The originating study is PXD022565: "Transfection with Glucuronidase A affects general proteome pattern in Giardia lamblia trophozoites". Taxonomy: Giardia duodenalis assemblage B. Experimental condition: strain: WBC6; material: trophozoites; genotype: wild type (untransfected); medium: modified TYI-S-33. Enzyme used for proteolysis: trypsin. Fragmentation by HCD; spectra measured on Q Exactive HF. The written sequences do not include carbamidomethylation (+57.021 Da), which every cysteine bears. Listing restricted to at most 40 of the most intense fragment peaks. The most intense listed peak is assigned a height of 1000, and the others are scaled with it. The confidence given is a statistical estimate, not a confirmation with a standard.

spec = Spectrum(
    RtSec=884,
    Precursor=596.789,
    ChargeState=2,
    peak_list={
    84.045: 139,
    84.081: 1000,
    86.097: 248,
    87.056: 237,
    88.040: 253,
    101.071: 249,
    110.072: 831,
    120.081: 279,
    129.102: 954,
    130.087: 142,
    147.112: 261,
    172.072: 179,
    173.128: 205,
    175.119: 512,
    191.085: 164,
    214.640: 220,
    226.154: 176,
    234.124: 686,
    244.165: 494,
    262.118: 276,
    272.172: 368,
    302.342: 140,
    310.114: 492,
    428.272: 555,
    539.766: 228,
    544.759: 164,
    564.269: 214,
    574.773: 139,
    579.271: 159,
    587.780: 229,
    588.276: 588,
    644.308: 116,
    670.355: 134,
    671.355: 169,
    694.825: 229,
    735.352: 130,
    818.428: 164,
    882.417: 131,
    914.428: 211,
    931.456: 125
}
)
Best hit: NFGTETDRPR
Match probability: 99%
Chemical formula: C49H77N17O18
Order taken from the database: G3-D7
Matched peaks:
ion	m/z
y1	175.119
y2	272.172
y3	428.272
y8	931.456
y9^2+	539.766
b2	262.118
y8-NH3	914.428
a1	87.056
a2	234.124
prec-H2O^2+	587.780
prec-NH3^2+	588.276
imm. E-H2O	84.045
imm. D	88.040
imm. F	120.081